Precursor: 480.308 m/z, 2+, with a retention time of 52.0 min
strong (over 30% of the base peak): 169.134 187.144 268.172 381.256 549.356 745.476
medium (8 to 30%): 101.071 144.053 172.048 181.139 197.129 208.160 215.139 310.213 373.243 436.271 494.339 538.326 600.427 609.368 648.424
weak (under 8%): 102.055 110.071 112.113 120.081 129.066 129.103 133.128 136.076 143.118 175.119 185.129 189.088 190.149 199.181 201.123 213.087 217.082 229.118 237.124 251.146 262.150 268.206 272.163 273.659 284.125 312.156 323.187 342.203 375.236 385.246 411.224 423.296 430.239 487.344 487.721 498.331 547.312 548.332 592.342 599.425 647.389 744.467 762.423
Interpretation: TIPVILDGK(+4) (confident)
PTMs: a SILAC label on K9
Elemental formula: C44H74[2H]4N10O13
Monoisotopic mass: 958.6001 Da
Explained intensity: 50%
From protein: ATP-dependent RNA helicase DDX54 (DDX54, Q8TDD1)
Residues: 126-134
Protein's organism: Homo sapiens
Precursor neutral mass: 958.601 Da
Order taken from the database: T1-I2, G8-K9
Annotation:
y1-H2O 133.13
a2 187.14
y2-H2O 190.15
b2-H2O 197.13
internal LD-CO 201.12
y2 208.16
b2 215.14
internal LD 229.12
internal IPV 310.21
y3 323.19
internal ILD 342.20
y7++ 373.24
internal IPVI 423.30
y4 436.27
internal PVILD 538.33
y5 549.36
y6 648.42
y7 745.48

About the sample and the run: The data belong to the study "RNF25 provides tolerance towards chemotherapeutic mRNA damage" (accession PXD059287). This sample is of Homo sapiens origin. Proteolytic enzyme: trypsin. MS/MS on Q Exactive Plus, fragmentation by HCD.